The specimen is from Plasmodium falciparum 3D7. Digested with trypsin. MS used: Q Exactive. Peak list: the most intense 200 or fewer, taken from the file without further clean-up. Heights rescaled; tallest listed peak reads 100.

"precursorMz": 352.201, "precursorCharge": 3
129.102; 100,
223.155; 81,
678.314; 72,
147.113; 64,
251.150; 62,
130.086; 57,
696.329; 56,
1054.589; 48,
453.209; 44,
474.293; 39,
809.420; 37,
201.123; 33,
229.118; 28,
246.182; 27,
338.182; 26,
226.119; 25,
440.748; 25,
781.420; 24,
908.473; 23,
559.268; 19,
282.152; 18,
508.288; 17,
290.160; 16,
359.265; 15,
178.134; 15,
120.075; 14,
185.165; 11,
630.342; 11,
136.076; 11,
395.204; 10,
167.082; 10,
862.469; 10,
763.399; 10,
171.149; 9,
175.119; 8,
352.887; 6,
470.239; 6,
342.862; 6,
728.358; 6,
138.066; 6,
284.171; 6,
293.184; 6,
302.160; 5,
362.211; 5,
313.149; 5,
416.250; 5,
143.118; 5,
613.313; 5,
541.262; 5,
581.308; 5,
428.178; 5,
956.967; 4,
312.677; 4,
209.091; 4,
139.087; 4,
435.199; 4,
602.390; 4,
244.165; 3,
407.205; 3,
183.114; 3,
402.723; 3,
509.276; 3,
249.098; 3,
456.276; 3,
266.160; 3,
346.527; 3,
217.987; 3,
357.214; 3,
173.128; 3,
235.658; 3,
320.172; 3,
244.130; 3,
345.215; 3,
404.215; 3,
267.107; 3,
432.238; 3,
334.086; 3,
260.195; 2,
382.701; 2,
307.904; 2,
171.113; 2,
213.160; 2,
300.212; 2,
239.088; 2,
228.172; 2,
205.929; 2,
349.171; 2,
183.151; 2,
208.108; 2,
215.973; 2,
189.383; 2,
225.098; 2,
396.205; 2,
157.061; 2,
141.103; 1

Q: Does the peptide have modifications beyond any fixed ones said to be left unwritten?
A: Modifications to report: none.

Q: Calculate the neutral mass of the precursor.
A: Subtract 1.00728 from the m/z and multiply the result by 3: 1053.581 Da.

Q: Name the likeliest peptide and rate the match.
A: HISDKDLVK
Probability: 0.99

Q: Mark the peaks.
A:
129.102 → y_1-H2O
130.086 → y_1-NH3
147.113 → y_1
173.128 → int IS-CO
183.114 → int IS-H2O
185.165 → int LV-CO
201.123 → int IS
213.160 → int LV
223.155 → a_2
228.172 → y_2-H2O
229.118 → int DL
244.130 → int DK
246.182 → y_2
251.150 → b_2
282.152 → b_5-H2O 2+
293.184 → y_5-NH3 2+
320.172 → b_3-H2O
338.182 → b_3
346.527 → p-NH3 3+
357.214 → int KDL
359.265 → y_3
402.723 → y_7 2+
435.199 → b_4-H2O
453.209 → b_4
456.276 → y_4-H2O
474.293 → y_4
581.308 → b_5
602.390 → y_5
678.314 → b_6-H2O
696.329 → b_6
781.420 → a_7
809.420 → b_7
908.473 → b_8
1054.589 → p

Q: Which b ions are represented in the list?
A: b2, b3, b4, b5, b6, b7 and b8.

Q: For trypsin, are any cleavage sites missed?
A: Yes: after K5 (1 in all).